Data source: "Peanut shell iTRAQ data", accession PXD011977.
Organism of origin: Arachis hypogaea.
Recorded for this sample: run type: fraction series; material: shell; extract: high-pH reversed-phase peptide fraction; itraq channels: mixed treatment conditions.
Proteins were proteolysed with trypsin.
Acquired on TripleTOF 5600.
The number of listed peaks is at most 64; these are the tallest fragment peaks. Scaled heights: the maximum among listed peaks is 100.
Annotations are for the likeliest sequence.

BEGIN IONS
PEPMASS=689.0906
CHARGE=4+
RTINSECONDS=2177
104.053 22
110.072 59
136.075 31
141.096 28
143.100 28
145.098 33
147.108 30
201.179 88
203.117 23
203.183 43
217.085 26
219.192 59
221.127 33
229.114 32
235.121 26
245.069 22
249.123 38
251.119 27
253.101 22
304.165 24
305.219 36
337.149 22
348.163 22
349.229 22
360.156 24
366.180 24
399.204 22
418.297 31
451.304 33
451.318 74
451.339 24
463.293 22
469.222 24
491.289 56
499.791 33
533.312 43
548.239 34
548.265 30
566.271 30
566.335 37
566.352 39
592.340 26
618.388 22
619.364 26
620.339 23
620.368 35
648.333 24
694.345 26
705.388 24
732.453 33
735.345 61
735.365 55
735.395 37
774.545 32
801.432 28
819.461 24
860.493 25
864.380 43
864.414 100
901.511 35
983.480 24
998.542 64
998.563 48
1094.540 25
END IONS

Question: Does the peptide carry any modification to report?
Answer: Yes. Present: an iTRAQ 8-plex tag on the N-terminus and an iTRAQ 8-plex tag on K17.

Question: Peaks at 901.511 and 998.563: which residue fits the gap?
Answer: Spacing 97.052 -> proline (P), residue mass 97.053.

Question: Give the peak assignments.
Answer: y1 +K(itraq8) at 451.318, y2 +D at 566.352, y5 +PTH at 901.511, y6 +P at 998.563, y6^2 at 499.791, b1 +(itraq8)-W at 491.289, b2 +E at 620.339, b3 +D at 735.365, b4 +E at 864.414, a1 at 463.293, a2 at 592.340, int(LDH) at 366.180, immonium M at 104.053, immonium H at 110.072

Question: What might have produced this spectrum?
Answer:
  (itraq8)-WEDEFTFMLDHPPTHDK(itraq8) 99%

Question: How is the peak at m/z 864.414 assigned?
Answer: m/z 864.414 is labelled b4, which refers to the first 4 residues (WEDE), charge 1+.

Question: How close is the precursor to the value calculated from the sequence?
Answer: m/z (calc) = 689.0927; error = -3.0 ppm.

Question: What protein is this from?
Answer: Synaptotagmin (Ahy_A03g016421, A0A445E374), residues 462 to 478.